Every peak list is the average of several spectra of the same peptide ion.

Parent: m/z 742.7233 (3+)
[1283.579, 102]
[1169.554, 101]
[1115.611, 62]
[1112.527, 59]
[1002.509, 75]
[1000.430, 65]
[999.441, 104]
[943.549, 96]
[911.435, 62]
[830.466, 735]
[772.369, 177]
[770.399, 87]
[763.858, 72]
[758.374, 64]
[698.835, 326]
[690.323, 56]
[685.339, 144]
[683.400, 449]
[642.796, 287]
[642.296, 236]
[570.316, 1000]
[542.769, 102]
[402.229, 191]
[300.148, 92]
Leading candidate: IADFVHGSDGIGNLFLPAPSAK (fairly confident)
Modifications: none
Formula: C102H156N26O30
Calculated monoisotopic mass: 2225.1481 Da
Cleavages seen: 8 of 21
Order not shown by the fragments: I1-D3, F4-G10, G12-N13, P17-A18, P19-K22
Peak assignments: y4 402.229 | y6 +PA 570.316 | y7 +L 683.400 | y8 +F 830.466 | y9 +L 943.549 | b3 +IAD 300.148 | b10 999.441 | b11 +I 1112.527 | b13 +GN 1283.579 | b13^2 642.296 | b14^2 +L 698.835 | b15^2 +F 772.369 | b14-17^2 690.323 | b15-17^2 763.858 | b13^2 M+1 642.796 | b10 M+1 1000.430

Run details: Sample from Zea mays. The spectra were recorded with CID fragmentation.